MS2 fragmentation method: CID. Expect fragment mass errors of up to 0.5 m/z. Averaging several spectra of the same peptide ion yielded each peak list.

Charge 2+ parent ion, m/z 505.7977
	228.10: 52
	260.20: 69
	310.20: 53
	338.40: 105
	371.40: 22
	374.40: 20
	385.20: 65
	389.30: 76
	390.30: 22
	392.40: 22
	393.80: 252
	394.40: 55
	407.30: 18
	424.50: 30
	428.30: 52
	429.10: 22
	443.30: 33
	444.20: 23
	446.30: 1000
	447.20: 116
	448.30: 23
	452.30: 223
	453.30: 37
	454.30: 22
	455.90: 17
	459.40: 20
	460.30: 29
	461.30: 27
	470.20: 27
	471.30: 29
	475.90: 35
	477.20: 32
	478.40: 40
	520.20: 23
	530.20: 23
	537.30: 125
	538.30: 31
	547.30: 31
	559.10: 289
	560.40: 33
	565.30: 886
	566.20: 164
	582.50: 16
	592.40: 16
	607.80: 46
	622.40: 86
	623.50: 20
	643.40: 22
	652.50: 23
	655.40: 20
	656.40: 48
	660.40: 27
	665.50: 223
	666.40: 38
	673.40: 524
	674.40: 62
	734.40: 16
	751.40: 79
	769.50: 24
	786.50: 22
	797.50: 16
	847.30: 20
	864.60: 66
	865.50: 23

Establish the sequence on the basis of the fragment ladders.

The precursor at m/z 505.7977, charge 2+, has a neutral mass of 1009.581 Da.

y ions read from the C-terminal end; the starting point is water plus a proton (19.018):
y2 260.20: +241.18 = possibly K/Q + L/I
y3 389.30: +129.10 = E
y4 446.30: +57.00 = G
y6 673.40: +227.10 = possibly A + R, or K/Q + V, or L/I + N
y7 786.50: +113.10 = L/I
Step from the last y ion to MH+: 224.09 = possibly H + S

The b-ion series, read from the N-terminus, with a start of 1.007 (one proton):
b ion 338.40: +337.39 = a gap of unknown composition
b ion 452.30: +113.90 = N
b ion 565.30: +113.00 = L/I
b ion 622.40: +57.10 = G
b ion 751.40: +129.00 = E
b ion 864.60: +113.20 = L/I
From the last b ion up to MH+ less water: 127.98 = K/Q

Result: <gap 224.09>LNLGEL(K/Q), incomplete where a mass is shown. Any L could be I.

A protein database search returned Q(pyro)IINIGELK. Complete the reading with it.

224.09 Da is Q(pyro)I, whose residues add up to 224.116.
Total: 1009.581 Da calculated, 1009.581 Da from the precursor.

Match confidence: almost certain
Peak labels:
260.20	y2
389.30	y3
446.30	y4
673.40	y6
786.50	y7
393.80	y7²⁺
338.40	b3
452.30	b4
565.30	b5
622.40	b6
751.40	b7
864.60	b8
428.30	y4-H2O
655.40	y6-H2O
656.40	y6-NH3
769.50	y7-NH3
547.30	b5-H2O
734.40	b7-NH3
310.20	a3
537.30	a5
390.30	y3 isotope
447.20	y4 isotope
453.30	b4 isotope
566.20	b5 isotope
623.50	b6 isotope
674.40	y6 isotope
865.50	b8 isotope